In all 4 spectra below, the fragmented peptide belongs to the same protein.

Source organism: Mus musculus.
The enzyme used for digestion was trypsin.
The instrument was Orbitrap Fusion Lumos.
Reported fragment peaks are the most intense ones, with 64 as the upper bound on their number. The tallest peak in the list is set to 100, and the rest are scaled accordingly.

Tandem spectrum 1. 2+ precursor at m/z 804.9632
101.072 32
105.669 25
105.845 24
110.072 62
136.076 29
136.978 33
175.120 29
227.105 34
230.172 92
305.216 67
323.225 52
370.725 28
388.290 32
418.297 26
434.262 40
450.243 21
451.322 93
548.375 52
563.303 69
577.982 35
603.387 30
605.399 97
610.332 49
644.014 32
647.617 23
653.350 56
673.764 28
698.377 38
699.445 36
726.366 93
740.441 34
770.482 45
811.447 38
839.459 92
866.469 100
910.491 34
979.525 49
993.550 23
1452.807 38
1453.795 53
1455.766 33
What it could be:
* [TMTpro]-EEYIATFK[TMTpro], probability 0.99
Identified fragments: 136.076: imm Y, 305.216: whole tag, 434.262: b1, 451.322: y1, 563.303: b2, 698.377: a3, 699.445: y3, 726.366: b3, 770.482: y4, 839.459: b4, 910.491: b5, 993.550: b6-H2O

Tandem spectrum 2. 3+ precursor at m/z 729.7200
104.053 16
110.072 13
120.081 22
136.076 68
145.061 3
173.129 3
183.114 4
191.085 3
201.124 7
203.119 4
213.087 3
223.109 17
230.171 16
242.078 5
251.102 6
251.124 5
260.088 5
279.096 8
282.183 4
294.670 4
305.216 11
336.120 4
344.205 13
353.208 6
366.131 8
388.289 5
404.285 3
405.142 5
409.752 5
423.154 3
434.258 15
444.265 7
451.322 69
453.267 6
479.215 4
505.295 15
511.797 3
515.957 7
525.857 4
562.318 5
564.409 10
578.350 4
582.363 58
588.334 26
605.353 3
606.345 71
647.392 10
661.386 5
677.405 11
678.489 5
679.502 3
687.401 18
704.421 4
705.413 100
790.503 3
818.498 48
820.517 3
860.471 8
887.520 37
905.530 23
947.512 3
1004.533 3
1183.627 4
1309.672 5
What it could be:
* [TMTpro]-EATVLSYDGSMFMK[TMTpro], probability 0.99
Identified fragments: 104.053: imm M, 120.081: imm F, 136.076: imm Y, 145.061: int. GS, 173.129: int. TV-CO, 183.114: int. TV-H2O, 201.124: int. TV, 223.109: int. SY-CO, 242.078: int. DGS-H2O, 251.102: int. SY, 260.088: int. DGS, 305.216: whole tag, 336.120: int. YDG, 366.131: int. SYD, 423.154: int. SYDG, 434.258: b1, 451.322: y1, 479.215: int. LSYD, 505.295: b2, 578.350: a3, 582.363: y2, 588.334: b3-H2O, 606.345: b3, 687.401: b4-H2O, 705.413: b4, 790.503: a5, 818.498: b5, 860.471: y4, 887.520: b6-H2O, 905.530: b6, 947.512: y5, 1004.533: y6, 1183.627: b8, 1309.672: b10-H2O

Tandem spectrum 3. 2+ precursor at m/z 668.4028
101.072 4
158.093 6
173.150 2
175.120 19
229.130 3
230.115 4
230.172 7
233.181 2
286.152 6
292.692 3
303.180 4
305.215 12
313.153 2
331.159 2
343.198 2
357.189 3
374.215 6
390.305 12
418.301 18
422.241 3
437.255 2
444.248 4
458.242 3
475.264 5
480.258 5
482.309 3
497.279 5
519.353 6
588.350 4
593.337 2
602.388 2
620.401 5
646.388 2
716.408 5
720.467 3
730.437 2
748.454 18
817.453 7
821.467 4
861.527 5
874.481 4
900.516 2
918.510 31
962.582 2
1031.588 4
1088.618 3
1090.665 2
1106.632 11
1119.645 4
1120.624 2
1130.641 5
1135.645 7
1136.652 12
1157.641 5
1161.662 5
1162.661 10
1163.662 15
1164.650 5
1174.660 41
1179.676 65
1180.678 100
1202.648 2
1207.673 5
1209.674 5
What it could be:
* [TMTpro]-ITTQITAGAR, probability 0.99
Identified fragments: 101.072: imm Q, 158.093: y1-NH3, 175.120: y1, 229.130: y2-NH3, 230.115: int. TAG, 286.152: y3-NH3, 303.180: y3, 305.215: whole tag, 343.198: int. TQI, 357.189: y4-NH3, 374.215: y4, 390.305: a1, 418.301: b1, 444.248: int. TTQI, 458.242: y5-NH3, 475.264: y5, 519.353: b2, 588.350: y6, 602.388: b3-H2O, 620.401: b3, 716.408: y7, 730.437: b4-H2O, 748.454: b4, 817.453: y8, 861.527: b5, 918.510: y9, 962.582: b6, 1161.662: b9

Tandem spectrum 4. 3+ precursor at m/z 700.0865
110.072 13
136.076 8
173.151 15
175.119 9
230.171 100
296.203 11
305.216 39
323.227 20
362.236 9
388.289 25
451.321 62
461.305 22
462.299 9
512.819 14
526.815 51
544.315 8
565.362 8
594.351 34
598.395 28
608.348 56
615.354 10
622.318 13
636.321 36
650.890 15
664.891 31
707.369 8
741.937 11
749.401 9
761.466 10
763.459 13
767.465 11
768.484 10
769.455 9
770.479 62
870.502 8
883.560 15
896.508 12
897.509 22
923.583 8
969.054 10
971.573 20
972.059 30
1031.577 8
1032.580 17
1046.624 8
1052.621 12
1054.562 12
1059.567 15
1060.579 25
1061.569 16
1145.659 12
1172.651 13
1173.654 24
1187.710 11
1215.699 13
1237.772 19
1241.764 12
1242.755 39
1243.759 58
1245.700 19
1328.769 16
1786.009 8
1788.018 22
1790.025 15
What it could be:
* [TMTpro]-GK[TMTpro]EEYIATFK[TMTpro], probability 0.99
Identified fragments: 136.076: imm Y, 305.216: whole tag, 362.236: b1, 451.321: y1, 462.299: b3²⁺, 526.815: b4²⁺, 598.395: y2, 608.348: b5²⁺, 664.891: b6²⁺, 741.937: b8-H2O²⁺, 770.479: y4, 883.560: y5, 923.583: b3, 1046.624: y6, 1052.621: b4, 1215.699: b5, 1328.769: b6

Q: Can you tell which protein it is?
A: Neurexin-1 (Nrxn1, Q9CS84).